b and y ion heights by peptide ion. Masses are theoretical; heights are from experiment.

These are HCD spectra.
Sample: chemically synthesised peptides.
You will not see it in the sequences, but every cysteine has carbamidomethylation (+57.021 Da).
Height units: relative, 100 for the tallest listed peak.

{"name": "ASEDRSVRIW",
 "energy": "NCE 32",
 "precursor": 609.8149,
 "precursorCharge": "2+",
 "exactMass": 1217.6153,
 "mass": [159.076, 205.097, 318.181, 403.146, 408.746, 451.228, 466.259, 474.282, 507.770, 530.780, 559.247, 573.351, 646.279, 660.383, 745.348],
 "h": [14, 33, 14, 2, 100, 81, 79, 14, 21, 5, 9, 12, 5, 37, 9],
 "ion": ["b2", "y1", "y2", "b4", "y6++", "b8++", "y7++", "y3", "b9++", "y8++", "b5", "y4", "b6", "y5", "b7"]}

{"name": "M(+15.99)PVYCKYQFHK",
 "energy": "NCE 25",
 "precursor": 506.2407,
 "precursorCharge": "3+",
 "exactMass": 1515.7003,
 "mass": [147.113, 245.095, 284.172, 344.164, 361.685, 425.732, 431.240, 479.712, 505.747, 507.227, 559.299, 587.279, 636.813, 667.258, 685.340, 722.362],
 "h": [13, 11, 3, 13, 10, 2, 5, 2, 25, 3, 8, 56, 49, 3, 100, 15],
 "ion": ["y1", "b2", "y2", "b3", "y5++", "y6++", "y3", "b7++", "y7++", "b4", "y4", "y8++", "y9++", "b5", "y10++", "y5"]}

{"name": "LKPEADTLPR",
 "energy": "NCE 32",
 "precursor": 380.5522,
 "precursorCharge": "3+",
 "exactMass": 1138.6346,
 "mass": [136.589, 175.119, 242.186, 272.172, 385.256, 449.735, 468.282, 486.303, 513.783, 601.330, 654.346, 672.367, 755.393, 801.410, 898.463],
 "h": [4, 37, 4, 100, 18, 4, 2, 32, 3, 11, 10, 9, 2, 8, 5],
 "ion": ["y2++", "y1", "b2", "y2", "y3", "y8++", "b4", "y4", "y9++", "y5", "b6", "y6", "b7", "y7", "y8"]}

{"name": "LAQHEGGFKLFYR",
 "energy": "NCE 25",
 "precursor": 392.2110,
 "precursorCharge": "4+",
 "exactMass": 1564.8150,
 "mass": [175.119, 185.128, 299.671, 338.182, 363.719, 418.552, 450.246, 461.239, 465.763, 484.751, 484.918, 485.251, 494.274, 558.795, 598.335, 627.325, 691.354, 726.430, 840.400, 987.541, 1116.584],
 "h": [4, 5, 4, 8, 4, 16, 1, 4, 2, 4, 93, 100, 12, 15, 26, 51, 1, 3, 1, 3, 1],
 "ion": ["y1", "b2", "y4++", "y2", "y5++", "y10+++", "b4", "y11+++", "y7++", "b9++", "y12+++", "y3", "y8++", "y9++", "y4", "y10++", "y11++", "y5", "b8", "y8", "y9"]}

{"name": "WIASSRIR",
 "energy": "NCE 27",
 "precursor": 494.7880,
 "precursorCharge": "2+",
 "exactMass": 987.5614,
 "mass": [175.119, 288.203, 300.171, 345.206, 371.208, 401.748, 618.368, 689.405, 701.373, 802.489, 814.457],
 "h": [39, 6, 28, 5, 6, 8, 18, 100, 13, 18, 18],
 "ion": ["y1", "y2", "b2", "y6++", "b3", "y7++", "y5", "y6", "b6", "y7", "b7"]}